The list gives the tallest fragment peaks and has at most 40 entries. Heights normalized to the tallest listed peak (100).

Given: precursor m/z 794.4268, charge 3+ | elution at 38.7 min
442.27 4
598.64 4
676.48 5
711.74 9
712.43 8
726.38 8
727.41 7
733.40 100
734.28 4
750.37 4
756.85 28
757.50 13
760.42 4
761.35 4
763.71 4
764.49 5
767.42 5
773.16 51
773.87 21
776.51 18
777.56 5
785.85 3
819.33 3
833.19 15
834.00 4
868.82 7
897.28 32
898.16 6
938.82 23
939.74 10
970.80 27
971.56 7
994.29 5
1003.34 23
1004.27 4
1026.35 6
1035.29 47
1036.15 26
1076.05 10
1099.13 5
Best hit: IAKEM(ox)GALTVGVVTRPFSFEGR (confidence 0.99)
Mods: oxidation on M5
Molecular formula: C106H173N29O31S
Intensity explained: 53%
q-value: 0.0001
Neutral mass: 2380.259 Da
Annotation: y12 2+ 676.48, y13 2+ 726.38, y14 2+ 776.51, y15 2+ 833.19, y16 2+ 868.82, y17 2+ 897.28, y18 2+ 970.80, y19 2+ 1035.29, y20 2+ 1099.13, y20 3+ 733.40, y21 3+ 756.85, b4 442.27, b20 2+ 1076.05

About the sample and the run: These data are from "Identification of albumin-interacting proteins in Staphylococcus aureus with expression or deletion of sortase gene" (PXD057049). The sample material stems from Staphylococcus aureus. The sample: genotype: wild type; treatment: albumin bait; extract: albumin pull-down. Digest: trypsin. Which instrument and fragmentation? LTQ Orbitrap Elite and CID. The fragment scans are low resolution (about ±0.5 m/z).